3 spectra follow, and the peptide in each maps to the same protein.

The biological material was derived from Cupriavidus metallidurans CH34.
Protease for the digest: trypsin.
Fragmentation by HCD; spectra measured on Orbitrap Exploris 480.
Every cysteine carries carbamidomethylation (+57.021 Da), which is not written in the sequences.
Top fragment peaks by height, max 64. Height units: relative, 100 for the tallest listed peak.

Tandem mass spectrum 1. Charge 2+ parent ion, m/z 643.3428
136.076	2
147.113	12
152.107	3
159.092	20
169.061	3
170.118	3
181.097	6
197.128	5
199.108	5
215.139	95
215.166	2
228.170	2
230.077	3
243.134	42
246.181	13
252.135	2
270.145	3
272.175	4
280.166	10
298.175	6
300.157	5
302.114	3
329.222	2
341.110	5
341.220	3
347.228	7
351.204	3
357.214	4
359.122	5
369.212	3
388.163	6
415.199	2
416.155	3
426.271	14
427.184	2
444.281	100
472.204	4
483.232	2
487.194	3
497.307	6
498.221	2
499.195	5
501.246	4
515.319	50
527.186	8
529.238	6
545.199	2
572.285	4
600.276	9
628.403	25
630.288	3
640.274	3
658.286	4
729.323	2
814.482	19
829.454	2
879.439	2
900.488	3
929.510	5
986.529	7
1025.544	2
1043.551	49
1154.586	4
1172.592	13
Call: LEGGDWLAPTVK (confidence 99%)
Peak labels:
147.113 y1+
246.181 y2+
347.228 y3+
444.281 y4+
515.319 y5+
628.403 y6+
814.482 y7+
929.510 y8+
986.529 y9+
1043.551 y10+
1172.592 y11+
243.134 b2+
300.157 b3+
472.204 b5+
658.286 b6+
228.170 y2-H2O+
329.222 y3-H2O+
426.271 y4-H2O+
497.307 y5-H2O+
1025.544 y10-H2O+
1154.586 y11-H2O+
640.274 b6-H2O+
215.139 a2+
630.288 a6+
181.097 internal-PT-H2O
199.108 internal-PT
230.077 internal-GGD
252.135 internal-APT-H2O
270.145 internal-APT
280.166 internal-PTV-H2O
298.175 internal-PTV
302.114 internal-DW
359.122 internal-EGGD
369.212 internal-APTV
415.199 internal-DWL
416.155 internal-GGDW
159.092 immonium W

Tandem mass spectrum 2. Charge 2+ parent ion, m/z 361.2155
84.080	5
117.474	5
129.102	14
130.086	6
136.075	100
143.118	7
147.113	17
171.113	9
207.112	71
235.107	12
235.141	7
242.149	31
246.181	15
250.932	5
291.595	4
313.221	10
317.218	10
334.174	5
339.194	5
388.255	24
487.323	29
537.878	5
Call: AYVAAVK (confidence 99%)
Peak labels:
147.113 y1+
246.181 y2+
317.218 y3+
388.255 y4+
487.323 y5+
235.107 b2+
334.174 b3+
129.102 y1-H2O+
130.086 y1-NH3+
207.112 a2+
143.118 internal-VA-CO
171.113 internal-VA
242.149 internal-VAA
84.080 immonium K-NH3
136.075 immonium Y

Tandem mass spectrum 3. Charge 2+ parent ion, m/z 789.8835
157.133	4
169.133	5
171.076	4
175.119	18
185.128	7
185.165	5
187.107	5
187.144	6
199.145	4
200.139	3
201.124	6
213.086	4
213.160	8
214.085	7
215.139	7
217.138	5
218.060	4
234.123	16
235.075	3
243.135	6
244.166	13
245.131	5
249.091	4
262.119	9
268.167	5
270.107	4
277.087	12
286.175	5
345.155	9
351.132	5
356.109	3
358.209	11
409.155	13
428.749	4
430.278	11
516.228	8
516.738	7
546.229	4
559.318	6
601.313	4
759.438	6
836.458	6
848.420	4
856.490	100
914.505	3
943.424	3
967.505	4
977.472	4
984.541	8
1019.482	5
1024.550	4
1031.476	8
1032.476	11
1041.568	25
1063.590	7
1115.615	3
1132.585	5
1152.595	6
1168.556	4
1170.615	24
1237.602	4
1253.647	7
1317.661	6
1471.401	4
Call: NFM(+15.99)EGQPSIEAAIR (confidence 99%)
Peak labels:
175.119 y1+
430.278 y4+
559.318 y5+
759.438 y7+
856.490 y8+
428.749 y8++
984.541 y9+
1041.568 y10+
1170.615 y11+
1317.661 y12+
262.119 b2+
409.155 b3+
1024.550 y10-NH3+
1152.595 y11-H2O+
1253.647 y12-CH4SO+
345.155 b3-CH4SO+
234.123 a2+
157.133 internal-AI-CO
185.128 internal-AI
201.124 internal-SI
215.139 internal-IE-CO
243.135 internal-IE
249.091 internal-M(+15.99)E-CO
277.087 internal-M(+15.99)E

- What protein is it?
  3-methyl-2-oxobutanoate hydroxymethyltransferase (panB, Q1LJ86).

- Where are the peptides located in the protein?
  LEGGDWLAPTVK (121-132), NFMEGQPSIEAAIR (240-253), AYVAAVK (254-260).

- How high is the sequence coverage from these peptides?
  A total of 33 of 273 residues (12%).